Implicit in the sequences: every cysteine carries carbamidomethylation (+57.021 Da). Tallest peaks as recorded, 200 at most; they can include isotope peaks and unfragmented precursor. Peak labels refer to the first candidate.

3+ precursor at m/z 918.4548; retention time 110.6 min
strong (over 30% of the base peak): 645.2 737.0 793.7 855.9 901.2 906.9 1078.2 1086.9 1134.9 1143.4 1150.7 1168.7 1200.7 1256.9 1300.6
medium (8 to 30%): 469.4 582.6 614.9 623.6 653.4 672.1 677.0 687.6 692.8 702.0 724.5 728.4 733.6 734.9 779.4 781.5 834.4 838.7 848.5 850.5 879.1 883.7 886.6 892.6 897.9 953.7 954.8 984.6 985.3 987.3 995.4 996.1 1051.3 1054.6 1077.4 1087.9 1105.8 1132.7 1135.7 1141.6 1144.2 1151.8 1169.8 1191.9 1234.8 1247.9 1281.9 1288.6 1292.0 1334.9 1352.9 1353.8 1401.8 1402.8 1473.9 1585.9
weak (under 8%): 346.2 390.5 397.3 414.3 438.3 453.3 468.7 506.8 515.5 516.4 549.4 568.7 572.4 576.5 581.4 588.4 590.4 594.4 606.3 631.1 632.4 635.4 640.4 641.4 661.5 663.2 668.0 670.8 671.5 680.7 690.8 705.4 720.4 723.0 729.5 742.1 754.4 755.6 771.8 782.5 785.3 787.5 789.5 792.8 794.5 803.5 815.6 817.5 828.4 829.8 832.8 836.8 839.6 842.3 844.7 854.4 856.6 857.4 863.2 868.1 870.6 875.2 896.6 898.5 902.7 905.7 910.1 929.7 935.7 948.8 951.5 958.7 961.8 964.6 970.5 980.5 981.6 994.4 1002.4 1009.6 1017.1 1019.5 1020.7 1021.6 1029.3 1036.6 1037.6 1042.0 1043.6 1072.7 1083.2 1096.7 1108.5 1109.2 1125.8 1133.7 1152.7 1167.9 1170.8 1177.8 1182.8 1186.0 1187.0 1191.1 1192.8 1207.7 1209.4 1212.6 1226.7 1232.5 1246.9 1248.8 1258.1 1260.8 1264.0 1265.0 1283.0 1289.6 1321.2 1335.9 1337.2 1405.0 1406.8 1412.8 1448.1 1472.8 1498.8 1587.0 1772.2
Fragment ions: y4 469.4, y5 +L 582.6, y6 +A 653.4, y7 +Q 781.5, y8 +G 838.7, y9 +D 953.7, y10 +T 1054.6, y11 +N 1168.7, y12 +I 1281.9, y13 +A 1352.9, y13^2 677.0, y14^2 +I 733.6, b10 1141.6, b11 +F 1288.6, b11^2 645.2, b12 +I 1401.8, b13 +A 1472.8, b13^2 737.0, b14 +I 1585.9, b14^2 793.7, b15^2 +N 850.5, b16^2 +T 901.2, b18^2 +DG 987.3, b19^2 +Q 1051.3, b20^2 +A 1086.9, b21^2 +L 1143.4, b23^2 +NL 1256.9, b9-NH3 995.4, b23-H2O^2 1247.9, y7+i 782.5, y8+i 839.6, y9+i 954.8, y11+i 1169.8, y12+i 1283.0, b11+i 1289.6, y13+i 1353.8, b12+i 1402.8, b14+i 1587.0
Interpretation: MIDHGMNNVEFIAINTDGQALNLSK[+8.0142]
Match confidence: firm, 99%
Elemental formula: C111[13C]6H189N31[15N]2O39S2 | Share of listed intensity explained: 42% | Bond coverage: 13 of 24

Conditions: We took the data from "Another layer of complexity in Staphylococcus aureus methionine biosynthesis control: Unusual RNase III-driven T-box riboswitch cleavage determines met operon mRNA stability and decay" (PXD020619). The sample derives from Staphylococcus aureus subsp. aureus str. Newman. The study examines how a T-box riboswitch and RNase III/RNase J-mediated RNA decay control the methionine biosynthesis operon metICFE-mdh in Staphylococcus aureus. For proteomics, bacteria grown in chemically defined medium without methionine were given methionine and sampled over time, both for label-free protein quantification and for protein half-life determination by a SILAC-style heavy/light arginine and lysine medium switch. The protein sample was treated with trypsin for digestion. The peptide ions were fragmented by CID. MS2 resolution: low (0.5 m/z tolerance).